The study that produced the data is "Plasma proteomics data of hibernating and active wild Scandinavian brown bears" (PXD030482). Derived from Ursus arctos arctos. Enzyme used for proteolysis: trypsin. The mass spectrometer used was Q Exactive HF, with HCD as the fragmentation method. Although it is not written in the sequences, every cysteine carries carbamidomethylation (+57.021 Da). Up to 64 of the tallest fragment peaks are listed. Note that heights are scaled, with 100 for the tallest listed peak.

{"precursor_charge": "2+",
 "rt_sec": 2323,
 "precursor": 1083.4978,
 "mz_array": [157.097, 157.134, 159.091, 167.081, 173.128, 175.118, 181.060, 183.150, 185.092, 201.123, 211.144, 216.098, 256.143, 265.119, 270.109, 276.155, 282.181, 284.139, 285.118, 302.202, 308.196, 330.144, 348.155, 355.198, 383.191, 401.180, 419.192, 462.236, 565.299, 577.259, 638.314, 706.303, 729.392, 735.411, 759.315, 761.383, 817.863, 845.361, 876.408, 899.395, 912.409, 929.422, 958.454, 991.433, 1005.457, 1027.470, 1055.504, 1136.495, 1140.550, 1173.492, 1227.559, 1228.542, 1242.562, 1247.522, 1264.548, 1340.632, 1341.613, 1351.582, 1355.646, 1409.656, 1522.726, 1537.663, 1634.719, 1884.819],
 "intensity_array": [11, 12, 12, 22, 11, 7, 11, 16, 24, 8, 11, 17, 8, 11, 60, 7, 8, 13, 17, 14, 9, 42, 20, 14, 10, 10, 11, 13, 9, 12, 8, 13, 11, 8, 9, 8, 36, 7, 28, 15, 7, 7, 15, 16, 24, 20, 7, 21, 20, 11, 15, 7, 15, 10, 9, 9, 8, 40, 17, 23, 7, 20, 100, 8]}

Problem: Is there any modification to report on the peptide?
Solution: No, nothing to report.

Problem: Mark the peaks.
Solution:
276.155	y2
462.236	y3
577.259	y4
706.303	y5
876.408	y7
1005.457	y8
1136.495	y9
1264.548	y10
1351.582	y11
1537.663	y12
1634.719	y13
817.863	y13^2
899.395	y14^2
1884.819	y15
991.433	y16^2
282.181	b3
1247.522	y10-NH3
157.134	a2
330.144	int. PSY-H2O
348.155	int. PSY
759.315	int. PWSQME
159.091	imm(W)

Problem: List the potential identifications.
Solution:
#1 AIPSYPWSQMEGIEDWEK | high, 99%

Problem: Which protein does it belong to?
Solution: Alpha-2-glycoprotein 1, zinc-binding (AZGP1, A0A452QYK8, Ursus americanus), residues 68 to 85; the same sequence is also encoded elsewhere (other genes: 1).

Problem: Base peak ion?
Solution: That peak, m/z 1634.719, is y13: the last 13 residues (PWSQMEGIEDWEK), charge 1+.

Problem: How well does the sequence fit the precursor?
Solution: Expected m/z 1083.4961; deviation +1.6 ppm.